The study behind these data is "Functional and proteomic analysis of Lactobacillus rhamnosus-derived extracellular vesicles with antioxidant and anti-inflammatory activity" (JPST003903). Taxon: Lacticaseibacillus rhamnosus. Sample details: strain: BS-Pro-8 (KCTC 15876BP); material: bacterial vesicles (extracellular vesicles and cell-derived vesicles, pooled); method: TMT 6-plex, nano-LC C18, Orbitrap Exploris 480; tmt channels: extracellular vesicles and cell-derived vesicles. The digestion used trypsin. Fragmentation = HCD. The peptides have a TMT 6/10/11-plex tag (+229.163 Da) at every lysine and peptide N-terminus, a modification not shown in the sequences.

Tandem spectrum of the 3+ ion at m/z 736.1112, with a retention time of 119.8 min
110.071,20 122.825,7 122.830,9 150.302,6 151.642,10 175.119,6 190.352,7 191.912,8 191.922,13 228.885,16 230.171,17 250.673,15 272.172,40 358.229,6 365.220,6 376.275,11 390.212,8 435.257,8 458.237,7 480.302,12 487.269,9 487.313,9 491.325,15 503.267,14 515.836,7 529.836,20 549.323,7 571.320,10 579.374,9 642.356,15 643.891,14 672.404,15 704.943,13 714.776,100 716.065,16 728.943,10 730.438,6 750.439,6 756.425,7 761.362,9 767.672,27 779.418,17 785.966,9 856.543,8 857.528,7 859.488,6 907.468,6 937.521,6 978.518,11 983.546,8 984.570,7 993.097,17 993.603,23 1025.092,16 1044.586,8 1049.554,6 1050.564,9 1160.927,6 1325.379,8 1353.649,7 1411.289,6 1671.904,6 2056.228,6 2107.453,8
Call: SADKVVVEGINM[Oxidation]IK
Confidence: very high
Modifications: oxidation on M12 | Precursor mass error: +4.8 ppm | Bond coverage: 10 of 13 | Species: Lacticaseibacillus rhamnosus
Assignments: precursor-64^3 714.776 | b6^2 529.836 | whole tag 230.171 | b9^2 672.404 | b8^2 643.891 | b3 503.267 | b5^2 480.302 | y1 376.275 | b10^2 728.943 | b11^2 785.966 | b7^2 579.374 | y6-64 856.543 | y4 750.439 | precursor-17^3 730.438 | b12^2 859.488